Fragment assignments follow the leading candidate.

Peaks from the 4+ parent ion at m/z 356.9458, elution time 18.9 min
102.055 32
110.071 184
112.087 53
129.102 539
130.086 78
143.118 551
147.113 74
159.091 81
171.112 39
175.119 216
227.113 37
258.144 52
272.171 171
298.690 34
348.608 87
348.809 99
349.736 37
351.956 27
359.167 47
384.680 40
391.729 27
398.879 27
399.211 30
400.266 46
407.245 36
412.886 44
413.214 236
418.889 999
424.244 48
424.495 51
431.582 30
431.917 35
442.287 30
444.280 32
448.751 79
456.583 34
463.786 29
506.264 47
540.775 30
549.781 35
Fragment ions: 175.12 is y1 +R | 298.69 is y4^2+ +HKR | 391.73 is y5^2+ +W | 448.75 is y6^2+ +N | 506.26 is y7^2+ +D | 418.89 is y9^3+ +SR | 456.58 is y10^3+ +I | 171.11 is b2 +GI | 258.14 is b3 +S | 442.29 is y3-NH3 | 143.12 is a2 | 359.17 is internal-SRD | 110.07 is imm H | 112.09 is imm R-NH3 | 159.09 is imm W
Proposed sequence: GISRDNWHKRR
Confidence in the match: 0.99
Modifications: none
Formula: C60H97N25O16
Calculated mass: 1423.7545 Da
Precursor error: -0.3 ppm
Explained intensity: 56%
Backbone bonds with an ion: 8 of 10
From protein: Small ribosomal subunit protein eS8 (RPS8, P62241)
Species: Homo sapiens

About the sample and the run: The sample originates from Homo sapiens. Protein digestion was performed with trypsin. Fragmentation: HCD.